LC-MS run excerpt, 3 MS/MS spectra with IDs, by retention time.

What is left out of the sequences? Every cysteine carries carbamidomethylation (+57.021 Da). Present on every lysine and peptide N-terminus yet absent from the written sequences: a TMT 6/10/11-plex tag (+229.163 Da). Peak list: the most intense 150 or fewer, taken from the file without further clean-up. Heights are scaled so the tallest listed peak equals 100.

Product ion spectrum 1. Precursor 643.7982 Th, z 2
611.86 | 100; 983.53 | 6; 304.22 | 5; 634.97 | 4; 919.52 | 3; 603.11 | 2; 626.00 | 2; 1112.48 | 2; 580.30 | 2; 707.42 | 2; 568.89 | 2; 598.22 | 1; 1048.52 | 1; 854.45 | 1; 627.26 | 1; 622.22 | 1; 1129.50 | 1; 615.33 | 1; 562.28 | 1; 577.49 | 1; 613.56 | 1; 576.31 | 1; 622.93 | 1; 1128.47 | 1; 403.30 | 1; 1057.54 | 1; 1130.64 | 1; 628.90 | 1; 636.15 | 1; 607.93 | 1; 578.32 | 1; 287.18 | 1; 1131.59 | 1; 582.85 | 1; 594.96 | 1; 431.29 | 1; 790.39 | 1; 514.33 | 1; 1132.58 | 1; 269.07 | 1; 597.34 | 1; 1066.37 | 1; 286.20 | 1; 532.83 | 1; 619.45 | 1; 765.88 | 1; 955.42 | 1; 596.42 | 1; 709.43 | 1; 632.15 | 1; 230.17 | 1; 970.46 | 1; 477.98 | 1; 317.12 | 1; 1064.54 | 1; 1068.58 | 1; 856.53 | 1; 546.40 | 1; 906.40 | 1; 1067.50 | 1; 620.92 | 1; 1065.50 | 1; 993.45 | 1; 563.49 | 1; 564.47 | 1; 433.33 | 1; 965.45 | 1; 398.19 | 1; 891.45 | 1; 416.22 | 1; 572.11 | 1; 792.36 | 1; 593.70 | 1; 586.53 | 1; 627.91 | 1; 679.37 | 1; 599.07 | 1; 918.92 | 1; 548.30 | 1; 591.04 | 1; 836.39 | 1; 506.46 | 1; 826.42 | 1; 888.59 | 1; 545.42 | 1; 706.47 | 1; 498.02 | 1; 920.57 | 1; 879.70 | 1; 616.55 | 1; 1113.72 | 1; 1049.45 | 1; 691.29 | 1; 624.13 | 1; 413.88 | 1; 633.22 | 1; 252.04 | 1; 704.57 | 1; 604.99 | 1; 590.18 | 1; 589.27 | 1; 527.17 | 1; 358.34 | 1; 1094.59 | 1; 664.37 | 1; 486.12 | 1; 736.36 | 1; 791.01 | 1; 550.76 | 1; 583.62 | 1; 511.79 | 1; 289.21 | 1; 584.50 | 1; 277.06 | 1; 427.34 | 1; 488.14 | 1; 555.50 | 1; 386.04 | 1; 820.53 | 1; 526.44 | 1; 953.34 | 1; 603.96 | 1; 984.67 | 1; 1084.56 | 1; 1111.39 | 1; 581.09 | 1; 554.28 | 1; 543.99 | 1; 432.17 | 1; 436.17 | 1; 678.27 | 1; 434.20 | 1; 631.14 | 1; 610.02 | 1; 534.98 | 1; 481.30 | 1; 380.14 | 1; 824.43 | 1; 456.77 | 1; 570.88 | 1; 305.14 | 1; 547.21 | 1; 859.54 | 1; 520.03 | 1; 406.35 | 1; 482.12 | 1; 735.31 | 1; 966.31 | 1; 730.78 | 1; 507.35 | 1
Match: SNM(+15.99)EFEER - highly likely
Identified fragments:
ion	m/z
y2	304.22
parent-H2O 2+	634.97
b6	983.53
b6 M+1	984.67

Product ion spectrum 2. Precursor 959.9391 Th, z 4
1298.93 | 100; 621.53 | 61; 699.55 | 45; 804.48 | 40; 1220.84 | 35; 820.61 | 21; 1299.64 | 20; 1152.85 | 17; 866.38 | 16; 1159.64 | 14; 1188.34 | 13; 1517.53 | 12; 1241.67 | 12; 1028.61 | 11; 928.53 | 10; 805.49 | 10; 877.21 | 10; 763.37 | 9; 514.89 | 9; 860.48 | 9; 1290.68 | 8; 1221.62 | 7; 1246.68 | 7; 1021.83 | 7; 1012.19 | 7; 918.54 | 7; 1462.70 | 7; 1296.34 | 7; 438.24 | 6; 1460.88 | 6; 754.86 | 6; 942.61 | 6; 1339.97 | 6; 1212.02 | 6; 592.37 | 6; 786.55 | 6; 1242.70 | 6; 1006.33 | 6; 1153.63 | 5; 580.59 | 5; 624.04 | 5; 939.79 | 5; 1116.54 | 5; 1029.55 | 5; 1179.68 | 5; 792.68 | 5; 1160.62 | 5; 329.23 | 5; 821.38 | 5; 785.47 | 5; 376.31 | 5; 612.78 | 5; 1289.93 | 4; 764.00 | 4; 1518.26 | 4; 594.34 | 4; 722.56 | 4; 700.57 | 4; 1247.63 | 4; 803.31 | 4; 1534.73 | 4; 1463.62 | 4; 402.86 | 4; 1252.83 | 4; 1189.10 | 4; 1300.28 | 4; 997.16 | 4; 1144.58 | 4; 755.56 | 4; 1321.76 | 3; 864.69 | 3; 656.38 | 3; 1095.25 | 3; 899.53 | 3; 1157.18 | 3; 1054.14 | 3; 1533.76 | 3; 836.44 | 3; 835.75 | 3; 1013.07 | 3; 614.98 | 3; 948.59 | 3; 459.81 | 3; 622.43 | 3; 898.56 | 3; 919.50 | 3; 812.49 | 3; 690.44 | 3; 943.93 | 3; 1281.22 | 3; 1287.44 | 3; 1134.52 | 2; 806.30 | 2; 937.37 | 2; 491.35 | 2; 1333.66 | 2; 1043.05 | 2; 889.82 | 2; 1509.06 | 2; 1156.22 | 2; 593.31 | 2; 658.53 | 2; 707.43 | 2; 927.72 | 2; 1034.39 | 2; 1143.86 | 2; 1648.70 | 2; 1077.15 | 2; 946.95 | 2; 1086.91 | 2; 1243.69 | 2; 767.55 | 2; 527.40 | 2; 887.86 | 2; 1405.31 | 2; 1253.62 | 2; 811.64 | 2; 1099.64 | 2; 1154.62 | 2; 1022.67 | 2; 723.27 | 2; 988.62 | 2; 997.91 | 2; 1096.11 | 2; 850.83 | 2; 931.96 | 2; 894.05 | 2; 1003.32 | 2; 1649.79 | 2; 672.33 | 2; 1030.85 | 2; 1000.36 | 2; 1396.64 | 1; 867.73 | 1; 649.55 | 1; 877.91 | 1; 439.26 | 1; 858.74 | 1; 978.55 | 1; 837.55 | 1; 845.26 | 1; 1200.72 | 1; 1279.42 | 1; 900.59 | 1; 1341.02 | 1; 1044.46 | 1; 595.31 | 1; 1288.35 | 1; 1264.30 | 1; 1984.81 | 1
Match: VPTEENEMSSEADM(+15.99)ECLNQRPPENPDTDK - almost certain
Identified fragments:
ion	m/z
b1	329.23
y1	376.31
y6 2+	459.81
y2	491.35
b7 2+	514.89
y3	592.37
y3 M+1	593.31
y9 2+	621.53
b4	656.38
y10 2+	699.55
y4	707.43
y11 2+ or y17-NH3 3+	763.37
b5	785.47
y5	804.48
y5 M+1	805.49
y12 2+	820.61
y13 2+	877.21
b14 2+	898.56
b6	899.53
b6 M+1	900.59
y6	918.54
y6 M+1	919.50
b7	1028.61
b16 2+	1043.05
y16 2+	1095.25
y8	1144.58
y17 2+	1152.85
b8	1159.64
b8 M+1	1160.62
y18 2+	1188.34
b19 2+	1220.84
y9	1241.67
y9 M+1	1242.70
b9	1246.68
b9 M+1	1247.63
y19 2+	1252.83
y20 2+	1296.34
b20 2+	1298.93
b10	1333.66
b11	1462.70
b11 M+1	1463.62
b24 2+	1517.53
b12	1533.76

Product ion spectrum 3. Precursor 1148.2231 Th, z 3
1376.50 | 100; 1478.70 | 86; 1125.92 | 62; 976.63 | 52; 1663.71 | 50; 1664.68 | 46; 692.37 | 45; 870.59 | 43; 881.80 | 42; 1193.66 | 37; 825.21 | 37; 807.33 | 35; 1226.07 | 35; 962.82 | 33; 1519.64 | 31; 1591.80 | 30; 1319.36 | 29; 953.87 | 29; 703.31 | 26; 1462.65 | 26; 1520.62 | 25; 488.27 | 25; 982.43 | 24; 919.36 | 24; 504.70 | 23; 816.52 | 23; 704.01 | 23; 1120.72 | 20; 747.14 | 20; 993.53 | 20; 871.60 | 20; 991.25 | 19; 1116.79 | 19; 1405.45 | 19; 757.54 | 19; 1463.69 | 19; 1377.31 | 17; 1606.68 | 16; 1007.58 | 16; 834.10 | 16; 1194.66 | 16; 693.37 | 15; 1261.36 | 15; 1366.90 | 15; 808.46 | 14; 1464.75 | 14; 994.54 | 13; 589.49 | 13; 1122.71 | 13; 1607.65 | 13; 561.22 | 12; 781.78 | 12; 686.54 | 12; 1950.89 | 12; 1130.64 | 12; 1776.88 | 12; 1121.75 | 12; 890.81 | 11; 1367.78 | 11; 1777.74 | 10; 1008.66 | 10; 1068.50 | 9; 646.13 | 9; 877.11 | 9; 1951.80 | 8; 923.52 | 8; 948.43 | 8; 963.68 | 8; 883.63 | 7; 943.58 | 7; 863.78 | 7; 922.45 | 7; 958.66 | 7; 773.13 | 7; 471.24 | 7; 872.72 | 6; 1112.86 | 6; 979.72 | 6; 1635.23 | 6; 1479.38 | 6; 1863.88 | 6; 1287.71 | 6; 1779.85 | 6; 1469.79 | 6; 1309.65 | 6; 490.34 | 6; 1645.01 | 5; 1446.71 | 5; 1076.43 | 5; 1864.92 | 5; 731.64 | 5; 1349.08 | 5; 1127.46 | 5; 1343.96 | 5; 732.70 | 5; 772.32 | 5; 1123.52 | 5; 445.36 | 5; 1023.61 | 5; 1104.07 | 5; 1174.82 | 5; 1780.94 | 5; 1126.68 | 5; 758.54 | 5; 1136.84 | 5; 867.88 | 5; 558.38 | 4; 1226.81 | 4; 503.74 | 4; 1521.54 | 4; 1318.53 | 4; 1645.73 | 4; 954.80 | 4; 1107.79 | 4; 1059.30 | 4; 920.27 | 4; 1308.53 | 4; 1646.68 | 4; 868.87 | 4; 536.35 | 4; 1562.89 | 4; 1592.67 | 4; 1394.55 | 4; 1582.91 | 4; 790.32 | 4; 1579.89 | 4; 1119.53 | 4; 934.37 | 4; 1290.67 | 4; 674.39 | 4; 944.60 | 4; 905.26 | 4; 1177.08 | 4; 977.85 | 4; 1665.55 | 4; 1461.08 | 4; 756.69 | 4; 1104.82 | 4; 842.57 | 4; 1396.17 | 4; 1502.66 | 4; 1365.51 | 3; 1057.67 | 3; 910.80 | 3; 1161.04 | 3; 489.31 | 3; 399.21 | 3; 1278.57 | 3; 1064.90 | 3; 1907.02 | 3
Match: SQLQALHIGLDSSSIGSGPGDAEADDGFPESR - almost certain
Identified fragments:
ion	m/z
b2	445.36
y4-NH3	471.24
y4	488.27
y4 M+1	489.31
b3	558.38
b9 2+	589.49
b10 2+	646.13
y6-H2O	674.39
b4	686.54
y6	692.37
y6 M+1	693.37
b12 2+	747.14
b5	757.54
b5 M+1	758.54
y7	807.33
y7 M+1	808.46
b14 2+	834.10
b6	870.59
b6 M+1	871.60
b16 2+	919.36
y8	922.45
b17 2+ or y29 3+	962.82
b18 2+	991.25
y9	993.53
y9 M+1	994.54
b7	1007.58
b7 M+1	1008.66
b21-H2O 2+	1116.79
b8	1120.72
b8 M+1	1121.75
b21 2+	1125.92
y11	1193.66
y11 M+1	1194.66
b23 2+	1226.07
b24 2+	1261.36
y12	1308.53
y13	1365.51
b26 2+	1376.50
y14	1462.65
y14 M+1	1463.69
b28 2+	1478.70
y15-NH3	1502.66
y15	1519.64
y15 M+1	1520.62
b13-NH3	1562.89
b13	1579.89
y16	1606.68
y16 M+1	1607.65
y17-H2O	1645.73
y17	1663.71
y17 M+1	1664.68
y18	1776.88
y18 M+1	1777.74
y19	1863.88
y19 M+1	1864.92
y20	1950.89
y20 M+1	1951.80

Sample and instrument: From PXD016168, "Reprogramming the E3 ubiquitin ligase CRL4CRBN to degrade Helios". The sample derives from Homo sapiens. The digesting enzyme was trypsin. The fragmentation method was CID, and the measurements were made on Orbitrap Fusion Lumos. Expect fragment mass errors of up to 0.5 m/z.